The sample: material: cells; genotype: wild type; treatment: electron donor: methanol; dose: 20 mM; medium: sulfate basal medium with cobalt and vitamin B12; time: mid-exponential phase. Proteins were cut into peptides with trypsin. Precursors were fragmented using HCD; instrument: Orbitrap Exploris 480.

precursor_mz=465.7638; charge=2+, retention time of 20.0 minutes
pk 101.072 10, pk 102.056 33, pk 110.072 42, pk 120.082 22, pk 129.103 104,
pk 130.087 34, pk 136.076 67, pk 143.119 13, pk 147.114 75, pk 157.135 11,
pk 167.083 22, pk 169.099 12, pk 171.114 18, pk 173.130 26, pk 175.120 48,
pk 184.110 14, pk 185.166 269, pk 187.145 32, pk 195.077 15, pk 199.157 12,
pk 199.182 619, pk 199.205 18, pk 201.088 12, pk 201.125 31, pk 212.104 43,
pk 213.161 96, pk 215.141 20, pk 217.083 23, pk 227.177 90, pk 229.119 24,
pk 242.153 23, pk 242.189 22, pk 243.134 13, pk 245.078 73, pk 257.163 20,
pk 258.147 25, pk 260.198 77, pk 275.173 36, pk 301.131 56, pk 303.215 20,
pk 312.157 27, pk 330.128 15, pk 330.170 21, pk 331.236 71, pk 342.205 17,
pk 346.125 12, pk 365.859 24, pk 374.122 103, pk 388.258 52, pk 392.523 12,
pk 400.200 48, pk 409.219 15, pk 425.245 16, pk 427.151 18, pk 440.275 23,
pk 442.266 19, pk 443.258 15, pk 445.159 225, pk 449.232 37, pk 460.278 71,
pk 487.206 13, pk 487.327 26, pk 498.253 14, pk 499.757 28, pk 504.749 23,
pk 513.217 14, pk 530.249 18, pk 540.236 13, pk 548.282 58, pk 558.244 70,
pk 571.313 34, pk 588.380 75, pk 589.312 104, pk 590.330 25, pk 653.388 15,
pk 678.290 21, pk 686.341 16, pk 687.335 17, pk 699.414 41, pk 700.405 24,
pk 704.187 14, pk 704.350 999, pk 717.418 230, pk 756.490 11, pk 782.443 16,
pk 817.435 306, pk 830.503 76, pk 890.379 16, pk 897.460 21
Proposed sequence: LIDEEALK (prob. 0.99)
Chemical formula: C41H71N9O15; Calculated mass: 929.5070 Da; Intensity explained: 58%; Bonds covered: 7 of 7; Measured neutral mass: 929.513 Da
Matched peaks: 102.056 Imm-E, 129.103 y1-H2O+, 130.087 y1-NH3+, 147.114 y1+, 199.182 a2+, 201.088 int. EA, 201.125 int. ID-CO, 217.083 int. DE-CO, 227.177 b2+, 229.119 int. ID, 242.189 y2-H2O+, 245.078 int. DE, 260.198 y2+, 331.236 y3+, 342.205 b3+, 374.122 int. DEE, 409.219 y7++, 442.266 y4-H2O+, 443.258 y4-NH3+, 445.159 int. DEEA, 460.278 y4+, 487.206 int. IDEE, 571.313 y5-H2O+, 686.341 y6-H2O+, 704.350 y6+, 817.435 y7+